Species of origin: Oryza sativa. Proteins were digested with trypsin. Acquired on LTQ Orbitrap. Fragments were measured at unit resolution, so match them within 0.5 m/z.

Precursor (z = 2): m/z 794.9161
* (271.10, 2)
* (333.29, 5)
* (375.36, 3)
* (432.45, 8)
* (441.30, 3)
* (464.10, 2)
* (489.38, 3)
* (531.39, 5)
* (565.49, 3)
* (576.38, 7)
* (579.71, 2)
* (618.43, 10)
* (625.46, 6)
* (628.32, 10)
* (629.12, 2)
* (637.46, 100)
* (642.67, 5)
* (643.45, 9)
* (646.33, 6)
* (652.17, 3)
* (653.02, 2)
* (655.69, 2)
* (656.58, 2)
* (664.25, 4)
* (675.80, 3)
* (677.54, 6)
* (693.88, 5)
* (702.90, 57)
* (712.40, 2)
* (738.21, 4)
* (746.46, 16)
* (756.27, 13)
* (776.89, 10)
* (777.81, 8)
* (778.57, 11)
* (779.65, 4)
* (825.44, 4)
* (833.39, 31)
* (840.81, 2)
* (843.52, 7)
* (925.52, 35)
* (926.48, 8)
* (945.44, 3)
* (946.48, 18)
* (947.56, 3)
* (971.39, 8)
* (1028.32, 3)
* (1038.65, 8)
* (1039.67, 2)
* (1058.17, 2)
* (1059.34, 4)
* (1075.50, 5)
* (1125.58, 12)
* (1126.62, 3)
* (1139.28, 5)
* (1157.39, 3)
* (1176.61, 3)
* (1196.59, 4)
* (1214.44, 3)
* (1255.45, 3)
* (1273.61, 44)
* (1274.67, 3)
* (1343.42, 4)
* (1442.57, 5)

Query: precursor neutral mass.
1587.818 Da, calculated as (m/z − 1.00728) × 2.

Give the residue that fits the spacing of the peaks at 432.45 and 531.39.
Peak-to-peak difference 98.94; matches valine (V), residue mass 99.07.

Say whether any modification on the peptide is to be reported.
No, nothing to report.

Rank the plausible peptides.
ALMPTEISGASVGEVK, very high

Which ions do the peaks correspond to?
{"375.36": "y3", "432.45": "y4", "531.39": "y5", "618.43": "y6", "628.32": "y13-H2O++", "637.46": "y13++", "643.45": "b6", "702.90": "y14++", "738.21": "b7-H2O", "746.46": "y8", "756.27": "b7", "825.44": "b8-H2O", "833.39": "y9", "843.52": "b8", "946.48": "y10", "947.56": "y10 13C", "971.39": "b10", "1075.50": "y11", "1157.39": "b12", "1176.61": "y12", "1196.59": "b13-H2O", "1214.44": "b13", "1273.61": "y13", "1274.67": "y13 13C", "1343.42": "b14", "1442.57": "b15"}

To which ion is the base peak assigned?
The peak at m/z 637.46 is assigned to y13++, which represents the last 13 residues (PTEISGASVGEVK), charge 2+.